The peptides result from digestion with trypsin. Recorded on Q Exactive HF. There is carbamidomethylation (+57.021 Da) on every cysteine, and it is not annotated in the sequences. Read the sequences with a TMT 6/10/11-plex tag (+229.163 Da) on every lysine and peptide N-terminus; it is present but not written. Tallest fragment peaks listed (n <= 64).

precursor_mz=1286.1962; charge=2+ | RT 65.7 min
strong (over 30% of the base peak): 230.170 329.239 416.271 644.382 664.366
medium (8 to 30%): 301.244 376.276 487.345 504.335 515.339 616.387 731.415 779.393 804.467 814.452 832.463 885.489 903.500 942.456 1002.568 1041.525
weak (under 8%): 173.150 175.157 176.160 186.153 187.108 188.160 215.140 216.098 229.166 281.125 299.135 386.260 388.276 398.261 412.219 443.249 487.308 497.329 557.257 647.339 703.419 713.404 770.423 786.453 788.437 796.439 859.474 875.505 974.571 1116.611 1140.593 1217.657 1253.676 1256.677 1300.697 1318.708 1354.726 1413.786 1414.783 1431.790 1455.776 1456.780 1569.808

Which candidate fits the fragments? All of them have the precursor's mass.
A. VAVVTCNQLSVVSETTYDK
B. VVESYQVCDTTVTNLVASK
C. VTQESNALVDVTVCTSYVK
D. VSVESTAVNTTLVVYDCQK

D
Matched b and y fragment ions: 3 for A, 3 for B, 2 for C and 23 for D.

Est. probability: 99%
Labelled peaks:
230.17  cleaved tag
664.37  y3
416.27  b2
644.38  b4
329.24  b1
903.50  b7
301.24  a1
376.28  y1
832.46  b6
942.46  y5
731.42  b5
515.34  b3
1002.57  b8
1041.53  y6
779.39  y4
814.45  b6-H2O
487.35  a3
885.49  b7-H2O
804.47  a6
504.34  y2
616.39  a4
1116.61  b9
1140.59  y7
497.33  b3-H2O
875.51  a7
388.28  a2
398.26  b2-H2O
713.40  b5-H2O
703.42  a5
1253.68  y8
216.10  int NT
1217.66  b10
1300.70  b11-H2O
647.34  y3-NH3
1354.73  y9
974.57  a8
1318.71  b11
487.31  y2-NH3
1569.81  y11
1456.78  y10 isotope
1414.78  b12-H2O isotope
215.14  int TL
187.11  int SV
1455.78  y10
1431.79  b12
1413.79  b12-H2O